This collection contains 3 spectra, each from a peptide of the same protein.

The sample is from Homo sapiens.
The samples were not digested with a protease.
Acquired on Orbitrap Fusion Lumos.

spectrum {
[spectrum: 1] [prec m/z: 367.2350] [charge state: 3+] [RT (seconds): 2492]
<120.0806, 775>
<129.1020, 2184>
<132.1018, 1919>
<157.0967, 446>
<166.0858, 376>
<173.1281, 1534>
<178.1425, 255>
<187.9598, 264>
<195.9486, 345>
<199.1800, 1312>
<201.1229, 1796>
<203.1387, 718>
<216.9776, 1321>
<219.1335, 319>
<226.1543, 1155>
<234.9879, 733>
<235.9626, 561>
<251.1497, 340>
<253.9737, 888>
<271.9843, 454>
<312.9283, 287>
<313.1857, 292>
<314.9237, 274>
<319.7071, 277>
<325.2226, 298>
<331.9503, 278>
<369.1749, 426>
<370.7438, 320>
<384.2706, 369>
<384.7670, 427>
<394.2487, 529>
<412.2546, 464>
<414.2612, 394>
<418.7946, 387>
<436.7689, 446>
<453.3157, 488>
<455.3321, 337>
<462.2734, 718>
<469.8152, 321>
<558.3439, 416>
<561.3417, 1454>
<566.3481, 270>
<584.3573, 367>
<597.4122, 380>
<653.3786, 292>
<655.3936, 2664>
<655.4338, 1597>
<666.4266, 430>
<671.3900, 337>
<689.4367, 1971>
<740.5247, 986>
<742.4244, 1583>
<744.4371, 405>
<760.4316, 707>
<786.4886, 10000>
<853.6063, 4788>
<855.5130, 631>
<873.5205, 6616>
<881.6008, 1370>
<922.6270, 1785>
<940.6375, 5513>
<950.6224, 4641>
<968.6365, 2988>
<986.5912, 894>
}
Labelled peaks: {"y1 +L": 132.1018, "y2 +A": 203.1387, "y4 +KM": 462.2734, "y5 +V": 561.3417, "y6 +K": 689.4367, "y7 +P": 786.4886, "y8 +S": 873.5205, "y8-H2O": 855.5130, "a2": 199.1800, "int(SPK)": 313.1857, "int(PKV)": 325.2226, "int(SPKV)": 412.2546, "int(PKVK)": 453.3157, "int(PKVKM)": 584.3573, "int(PKVKMA)": 655.3936}
Match: IISPKVKMAL (99%)

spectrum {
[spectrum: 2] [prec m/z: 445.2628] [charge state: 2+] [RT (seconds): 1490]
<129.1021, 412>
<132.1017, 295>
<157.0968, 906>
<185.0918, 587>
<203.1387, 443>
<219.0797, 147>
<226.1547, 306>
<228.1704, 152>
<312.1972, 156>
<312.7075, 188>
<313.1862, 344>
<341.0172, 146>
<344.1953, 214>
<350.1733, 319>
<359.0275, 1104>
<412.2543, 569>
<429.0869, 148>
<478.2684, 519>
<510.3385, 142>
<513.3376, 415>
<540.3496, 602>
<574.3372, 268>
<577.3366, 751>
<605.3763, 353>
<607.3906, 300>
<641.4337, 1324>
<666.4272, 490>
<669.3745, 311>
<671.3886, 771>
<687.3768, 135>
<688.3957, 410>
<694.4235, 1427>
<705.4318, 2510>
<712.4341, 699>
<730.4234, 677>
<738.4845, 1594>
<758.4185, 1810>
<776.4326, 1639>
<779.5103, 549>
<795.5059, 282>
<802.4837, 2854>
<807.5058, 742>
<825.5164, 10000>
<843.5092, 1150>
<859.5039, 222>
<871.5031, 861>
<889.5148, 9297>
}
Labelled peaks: {"y1 +L": 132.1017, "y2 +A": 203.1387, "y3 +M(ox)": 350.1733, "y4 +K": 478.2684, "y5 +V": 577.3366, "y6 +K": 705.4318, "y7 +P": 802.4837, "b2 +SP": 185.0918, "b3 +K": 313.1862, "b4 +V": 412.2543, "b5 +K": 540.3496, "b6^2 +M(ox)": 344.1953, "b7 +A": 758.4185, "y5-CH4SO": 513.3376, "y6-CH4SO": 641.4337, "y7-CH4SO": 738.4845, "b6-H2O": 669.3745, "b7-CH4SO": 694.4235, "a2": 157.0968, "a7": 730.4234, "prec": 889.5148, "int(PKVKM(ox)A)": 671.3886}
Match: SPKVKM(ox)AL (99%)

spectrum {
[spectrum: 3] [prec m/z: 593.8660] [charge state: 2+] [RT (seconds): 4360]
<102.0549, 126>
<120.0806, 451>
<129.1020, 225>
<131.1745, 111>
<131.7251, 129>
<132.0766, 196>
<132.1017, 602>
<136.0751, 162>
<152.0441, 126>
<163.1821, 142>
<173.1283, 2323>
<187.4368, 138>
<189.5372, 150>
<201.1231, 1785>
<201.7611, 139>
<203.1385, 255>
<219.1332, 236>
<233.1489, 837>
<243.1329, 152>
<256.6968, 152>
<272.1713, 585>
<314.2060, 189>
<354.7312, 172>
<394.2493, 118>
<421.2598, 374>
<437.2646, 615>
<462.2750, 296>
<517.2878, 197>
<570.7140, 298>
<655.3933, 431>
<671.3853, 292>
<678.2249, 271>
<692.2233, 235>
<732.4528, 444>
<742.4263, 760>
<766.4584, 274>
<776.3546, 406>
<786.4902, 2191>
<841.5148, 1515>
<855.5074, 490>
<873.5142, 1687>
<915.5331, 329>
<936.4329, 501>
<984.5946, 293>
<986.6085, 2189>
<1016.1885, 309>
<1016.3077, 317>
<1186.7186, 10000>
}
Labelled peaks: {"y1 +L": 132.1017, "y2 +A": 203.1385, "y4 +KM": 462.2750, "y7 +PKV": 786.4902, "y8 +S": 873.5142, "y8^2": 437.2646, "y9 +I": 986.6085, "b2 +SI": 201.1231, "b3 +I": 314.2060, "b9": 984.5946, "y8-H2O": 855.5074, "a2": 173.1283, "prec": 1186.7186, "int(PKVKMA)": 655.3933}
Match: SIISPKVKMAL (99%)

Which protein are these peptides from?
Double-strand-break repair protein rad21 homolog (RAD21, O60216).

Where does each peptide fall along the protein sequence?
SIISPKVKMAL (43-53), IISPKVKMAL (44-53), SPKVKMAL (46-53).

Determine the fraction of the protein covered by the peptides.
covered=11; length=631 residues; coverage=2%